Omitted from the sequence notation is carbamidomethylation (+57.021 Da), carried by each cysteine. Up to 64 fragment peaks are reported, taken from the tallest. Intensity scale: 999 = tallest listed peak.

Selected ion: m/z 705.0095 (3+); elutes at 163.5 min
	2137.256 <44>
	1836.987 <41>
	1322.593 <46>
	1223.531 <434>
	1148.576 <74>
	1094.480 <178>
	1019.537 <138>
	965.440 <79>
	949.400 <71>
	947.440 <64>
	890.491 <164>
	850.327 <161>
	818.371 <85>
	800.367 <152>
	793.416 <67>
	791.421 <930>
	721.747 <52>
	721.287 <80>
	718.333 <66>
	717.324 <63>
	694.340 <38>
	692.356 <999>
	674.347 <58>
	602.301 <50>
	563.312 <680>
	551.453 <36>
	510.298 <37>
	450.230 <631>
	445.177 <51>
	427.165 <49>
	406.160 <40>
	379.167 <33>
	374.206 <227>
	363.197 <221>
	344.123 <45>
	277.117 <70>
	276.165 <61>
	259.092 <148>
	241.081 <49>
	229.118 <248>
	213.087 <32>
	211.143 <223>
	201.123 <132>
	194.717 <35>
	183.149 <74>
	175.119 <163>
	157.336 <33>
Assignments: 175.119 (y1) | 276.165 (y2) | 363.197 (y3) | 450.230 (y4) | 563.312 (y5) | 692.356 (y6) | 791.421 (y7) | 890.491 (y8) | 1019.537 (y9) | 1148.576 (y10) | 211.143 (b2) | 374.206 (b3) | 602.301 (b5) | 717.324 (b6) | 818.371 (b7) | 965.440 (b8) | 1094.480 (b9) | 1223.531 (b10) | 1322.593 (b11) | 674.347 (y6-H2O) | 800.367 (b7-H2O) | 183.149 (a2) | 201.123 (internal-LS) | 229.118 (internal-EV) | 241.081 (internal-EE-H2O) | 259.092 (internal-EE) | 277.117 (internal-FE) | 406.160 (internal-FEE) | 721.287 (internal-PMDTFE)
Proposed sequence: PLYPMDTFEEVVELSSTR
Conf.: secure, 99%
Mods: none; Elemental formula: C94H145N21O32S; Calculated mass: 2112.0085 Da; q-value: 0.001; From protein: BTB/POZ domain-containing protein KCTD6 (Kctd6, Q8BNL5); Position in protein: 110-127; Organism: Mus musculus; Measured neutral mass: 2112.007 Da; Order not fixed by the main ion series: P1-L2, P4-M5

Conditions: The sample was obtained from Mus musculus. Cleavage enzyme: trypsin. The spectra come from Q Exactive Plus, and fragmentation was by HCD.